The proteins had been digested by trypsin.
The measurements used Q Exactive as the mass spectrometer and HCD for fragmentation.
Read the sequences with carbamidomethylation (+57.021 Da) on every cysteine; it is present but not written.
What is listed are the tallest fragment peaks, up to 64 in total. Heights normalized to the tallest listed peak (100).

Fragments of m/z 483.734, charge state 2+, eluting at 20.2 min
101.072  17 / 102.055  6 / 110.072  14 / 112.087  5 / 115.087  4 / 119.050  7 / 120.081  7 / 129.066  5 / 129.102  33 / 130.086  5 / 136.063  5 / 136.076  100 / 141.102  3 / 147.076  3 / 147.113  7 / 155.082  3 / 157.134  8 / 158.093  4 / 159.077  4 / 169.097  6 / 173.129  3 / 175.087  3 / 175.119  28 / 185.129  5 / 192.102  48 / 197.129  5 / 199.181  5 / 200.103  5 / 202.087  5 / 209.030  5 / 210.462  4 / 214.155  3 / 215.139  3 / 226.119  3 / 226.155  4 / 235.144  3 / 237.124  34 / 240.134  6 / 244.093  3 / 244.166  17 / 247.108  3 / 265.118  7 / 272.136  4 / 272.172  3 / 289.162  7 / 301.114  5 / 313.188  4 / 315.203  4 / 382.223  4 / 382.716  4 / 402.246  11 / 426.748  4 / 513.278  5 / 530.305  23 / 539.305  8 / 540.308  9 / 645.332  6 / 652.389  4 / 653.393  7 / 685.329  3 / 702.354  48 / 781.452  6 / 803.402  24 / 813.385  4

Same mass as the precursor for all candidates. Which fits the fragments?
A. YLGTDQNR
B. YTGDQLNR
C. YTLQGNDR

B, namely YTGDQLNR. Ion types: b and y; matched: 3 for A, 8 for B and 4 for C.

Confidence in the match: 99%
Fragment ions: 175.119 = y1, 289.162 = y2, 402.246 = y3, 530.305 = y4, 645.332 = y5, 702.354 = y6, 803.402 = y7, 265.118 = b2, 158.093 = y1-NH3, 272.136 = y2-NH3, 513.278 = y4-NH3, 685.329 = y6-NH3, 247.108 = b2-H2O, 237.124 = a2, 159.077 = int. TG, 244.093 = int. DQ, 301.114 = int. GDQ, 101.072 = Imm-Q, 112.087 = Imm-R-NH3, 136.076 = Imm-Y